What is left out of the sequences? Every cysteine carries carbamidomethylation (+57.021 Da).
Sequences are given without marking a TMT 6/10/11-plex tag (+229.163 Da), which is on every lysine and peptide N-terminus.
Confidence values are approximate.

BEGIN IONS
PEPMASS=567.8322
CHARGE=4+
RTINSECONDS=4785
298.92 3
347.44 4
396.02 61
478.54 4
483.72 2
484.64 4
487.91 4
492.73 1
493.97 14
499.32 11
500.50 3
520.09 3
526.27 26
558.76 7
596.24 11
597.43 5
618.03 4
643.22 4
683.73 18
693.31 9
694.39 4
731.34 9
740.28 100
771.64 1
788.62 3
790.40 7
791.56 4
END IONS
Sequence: LVGLDGTVIHMLPPPPVQR (confidence 90%)
Mods: only the fixed ones; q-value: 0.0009; From protein: Inactive tyrosine-protein kinase PEAK1 (PEAK1, Q9H792); Position in protein: 952-970; Measured neutral mass: 2267.300 Da; Stretches of unproven order: L1-H10, M11-L12, P15-R19
Peaks accounted for: 396.02 = y7++ | 499.32 = b3+ or y4+ | 596.24 = y5+ | 597.43 = y5+ 13C | 618.03 = b10++ | 693.31 = y6+ | 694.39 = y6+ 13C | 731.34 = b12-H2O++ or b12-NH3++ | 740.28 = b12++ | 788.62 = b13++ | 790.40 = y7+ | 791.56 = y7+ 13C

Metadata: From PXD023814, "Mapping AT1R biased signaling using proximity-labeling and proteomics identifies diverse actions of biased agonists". The specimen is from Homo sapiens. Sample details: material: cells (streptavidin-enriched proximity-labeled proteins); genotype: doxycycline-inducible AT1R-APEX overexpression; extract: biotin-streptavidin enrichment; method: TMT multiplexed labeling, Orbitrap. The protease used was trypsin. Precursor fragmentation: CID. Fragment masses are of low resolution, good to about 0.5 m/z.